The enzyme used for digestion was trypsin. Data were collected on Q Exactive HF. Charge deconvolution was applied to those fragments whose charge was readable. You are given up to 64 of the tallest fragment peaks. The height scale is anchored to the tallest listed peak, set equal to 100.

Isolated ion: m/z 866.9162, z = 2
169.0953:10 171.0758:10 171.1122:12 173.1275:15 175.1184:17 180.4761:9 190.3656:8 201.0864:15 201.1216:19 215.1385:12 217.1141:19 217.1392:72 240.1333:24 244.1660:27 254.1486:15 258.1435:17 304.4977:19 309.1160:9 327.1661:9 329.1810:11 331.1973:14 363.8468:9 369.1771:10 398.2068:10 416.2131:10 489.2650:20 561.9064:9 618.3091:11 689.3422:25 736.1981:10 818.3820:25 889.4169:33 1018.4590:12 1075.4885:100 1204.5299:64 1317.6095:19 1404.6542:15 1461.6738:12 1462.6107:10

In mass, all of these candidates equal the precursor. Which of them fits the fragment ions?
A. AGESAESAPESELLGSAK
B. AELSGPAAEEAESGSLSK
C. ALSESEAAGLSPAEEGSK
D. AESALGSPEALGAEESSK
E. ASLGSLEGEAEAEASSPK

E.

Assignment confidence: 99%
Annotation: 244.1660 = y2, 331.1973 = y3, 489.2650 = y5, 618.3091 = y6, 689.3422 = y7, 818.3820 = y8, 889.4169 = y9, 1018.4590 = y10, 1075.4885 = y11, 1204.5299 = y12, 1317.6095 = y13, 1404.6542 = y14, 1461.6738 = y15, 329.1810 = b4, 416.2131 = b5, 254.1486 = b3-H2O, 398.2068 = b5-H2O, 171.1122 = LG internal, 173.1275 = SL-CO internal, 201.0864 = EA internal, 201.1216 = SL internal, 240.1333 = SLG-H2O internal, 258.1435 = SLG internal